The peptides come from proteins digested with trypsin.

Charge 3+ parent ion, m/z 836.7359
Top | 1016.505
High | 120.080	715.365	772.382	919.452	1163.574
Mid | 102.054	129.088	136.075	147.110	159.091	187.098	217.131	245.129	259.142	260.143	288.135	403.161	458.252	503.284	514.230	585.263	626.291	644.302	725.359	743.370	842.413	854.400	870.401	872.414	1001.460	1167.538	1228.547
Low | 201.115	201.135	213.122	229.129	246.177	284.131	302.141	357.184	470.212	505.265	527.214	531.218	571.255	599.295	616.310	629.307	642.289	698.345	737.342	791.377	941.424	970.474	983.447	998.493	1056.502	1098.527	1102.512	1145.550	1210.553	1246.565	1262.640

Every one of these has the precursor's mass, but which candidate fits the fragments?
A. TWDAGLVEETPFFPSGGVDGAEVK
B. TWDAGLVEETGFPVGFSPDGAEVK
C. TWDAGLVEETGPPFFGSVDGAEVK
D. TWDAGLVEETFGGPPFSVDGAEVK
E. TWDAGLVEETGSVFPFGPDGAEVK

Choice E, TWDAGLVEETGSVFPFGPDGAEVK.

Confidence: 0.99
Annotated peaks: [(102.054, "Imm-E"), (120.080, "Imm-F"), (159.091, "Imm-W"), (245.129, "internal FP"), (246.177, "y2"), (260.143, "a2"), (288.135, "b2"), (403.161, "b3"), (503.284, "y5"), (514.230, "internal PFGPD"), (531.218, "b5"), (571.255, "internal PFGPDG"), (616.310, "a6"), (626.291, "b6-H2O"), (644.302, "b6"), (698.345, "y7-NH3"), (715.365, "y7"), (725.359, "b7-H2O"), (743.370, "b7"), (772.382, "y8"), (854.400, "b8-H2O"), (872.414, "b8"), (919.452, "y9"), (983.447, "b9-H2O"), (998.493, "y10-H2O"), (1001.460, "b9"), (1016.505, "y10"), (1102.512, "b10"), (1145.550, "y11-H2O"), (1163.574, "y11"), (1228.547, "b12-H2O"), (1246.565, "b12"), (1262.640, "y12")]